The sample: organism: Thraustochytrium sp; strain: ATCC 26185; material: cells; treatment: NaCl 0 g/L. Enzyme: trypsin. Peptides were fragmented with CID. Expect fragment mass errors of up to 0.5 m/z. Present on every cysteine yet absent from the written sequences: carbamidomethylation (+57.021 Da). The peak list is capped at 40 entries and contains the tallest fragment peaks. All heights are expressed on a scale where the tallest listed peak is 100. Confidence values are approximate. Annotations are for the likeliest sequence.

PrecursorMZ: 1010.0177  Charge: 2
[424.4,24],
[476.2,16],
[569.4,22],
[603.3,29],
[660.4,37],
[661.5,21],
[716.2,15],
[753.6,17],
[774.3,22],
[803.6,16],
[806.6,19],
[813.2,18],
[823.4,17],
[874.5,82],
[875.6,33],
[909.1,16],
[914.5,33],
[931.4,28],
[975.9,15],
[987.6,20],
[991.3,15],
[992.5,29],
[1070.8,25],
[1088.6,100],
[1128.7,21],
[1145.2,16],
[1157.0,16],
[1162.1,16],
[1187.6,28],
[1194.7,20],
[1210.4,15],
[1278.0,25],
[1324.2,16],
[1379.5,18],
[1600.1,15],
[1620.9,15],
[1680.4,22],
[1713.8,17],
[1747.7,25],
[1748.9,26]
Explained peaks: 603.3 = y5+ | 660.4 = y6+ | 874.5 = y8+ | 987.6 = y9+ | 1088.6 = y10+ | 1187.6 = y11+ | 476.2 = b4+ | 931.4 = b8+ | 909.1 = y16-H2O++ | 914.5 = b8-NH3+ | 1128.7 = b10-NH3+ | 661.5 = y6+ M+1 | 875.6 = y8+ M+1
ID: SPQYNEIVTLTLGNGEQR 0.90
Modifications: none
Formula: C86H139N25O31
Calculated monoisotopic mass: 2018.0069 Da
Precursor mass error: +6.9 ppm
Matched intensity: 47%
Order not shown by the fragments: S1-Y4, N5-I7, T11-L12, N14-R18